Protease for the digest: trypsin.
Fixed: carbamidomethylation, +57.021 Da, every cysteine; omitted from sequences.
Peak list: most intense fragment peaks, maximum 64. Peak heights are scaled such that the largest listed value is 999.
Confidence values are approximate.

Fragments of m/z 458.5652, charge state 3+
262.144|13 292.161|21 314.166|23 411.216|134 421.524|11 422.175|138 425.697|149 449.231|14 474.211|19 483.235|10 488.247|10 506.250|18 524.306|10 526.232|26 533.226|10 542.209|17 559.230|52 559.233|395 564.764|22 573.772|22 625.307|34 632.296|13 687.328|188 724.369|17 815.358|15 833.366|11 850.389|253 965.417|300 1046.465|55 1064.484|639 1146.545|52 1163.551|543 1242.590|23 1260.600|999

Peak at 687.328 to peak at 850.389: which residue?
Gap of 163.061 observed, consistent with residue mass 163.063 for tyrosine (Y).

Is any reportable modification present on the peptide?
No.

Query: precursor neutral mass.
The calculation (m/z − 1.00728) × 3 returns 1372.674 Da.

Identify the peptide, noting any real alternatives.
LPVVDYKHCSR (99%)

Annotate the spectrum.
422.175 y3 | 559.233 y4 | 687.328 y5 | 850.389 y6 | 425.697 y6(2+) | 965.417 y7 | 1064.484 y8 | 1163.551 y9 | 1260.600 y10 | 524.306 b5 | 542.209 y4-NH3 | 833.366 y6-NH3 | 474.211 y7-H2O(2+) | 1046.465 y8-H2O | 1242.590 y10-H2O | 292.161 int(YK) | 314.166 int(VVD)

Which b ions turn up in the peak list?
b5.